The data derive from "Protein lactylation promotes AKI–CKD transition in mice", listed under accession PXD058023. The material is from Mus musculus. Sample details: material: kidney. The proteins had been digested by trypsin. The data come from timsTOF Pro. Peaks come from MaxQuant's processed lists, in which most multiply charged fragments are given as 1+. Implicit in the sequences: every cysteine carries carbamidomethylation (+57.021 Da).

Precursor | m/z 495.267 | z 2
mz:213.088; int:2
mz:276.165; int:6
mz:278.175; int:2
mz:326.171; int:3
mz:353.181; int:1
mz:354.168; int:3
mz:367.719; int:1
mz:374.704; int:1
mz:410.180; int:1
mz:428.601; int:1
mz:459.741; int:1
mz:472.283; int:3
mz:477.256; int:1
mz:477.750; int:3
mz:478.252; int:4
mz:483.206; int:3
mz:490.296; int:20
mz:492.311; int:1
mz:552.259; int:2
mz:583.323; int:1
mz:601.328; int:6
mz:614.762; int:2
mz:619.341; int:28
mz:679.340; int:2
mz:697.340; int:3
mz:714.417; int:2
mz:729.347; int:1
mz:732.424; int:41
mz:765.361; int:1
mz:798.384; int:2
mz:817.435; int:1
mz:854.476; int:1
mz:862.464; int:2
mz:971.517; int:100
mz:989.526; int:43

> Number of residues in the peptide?
7 residues in total.

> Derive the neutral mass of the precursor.
Neutral mass = 2 × (m/z − 1.00728) = 988.519 Da.

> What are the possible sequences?
QELEK[hydroxyisobutyryl]TR (good, 90%)

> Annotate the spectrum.
y2+ 276.165, b3-H2O+ 353.181, b3-NH3+ 354.168, y3-H2O+ 472.283, b4-NH3+ 483.206, y3+ 490.296, y4-H2O+ 601.328, y4+ 619.341, b5-NH3+ 697.340, y5-H2O+ 714.417, y5+ 732.424, b6-NH3+ 798.384, precursor+ 989.526

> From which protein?
Protein fantom (Rpgrip1l, Q8CG73), residues 507 to 513 (other genes whose proteins hold it: 1).

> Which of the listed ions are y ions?
y2, y3, y4 and y5.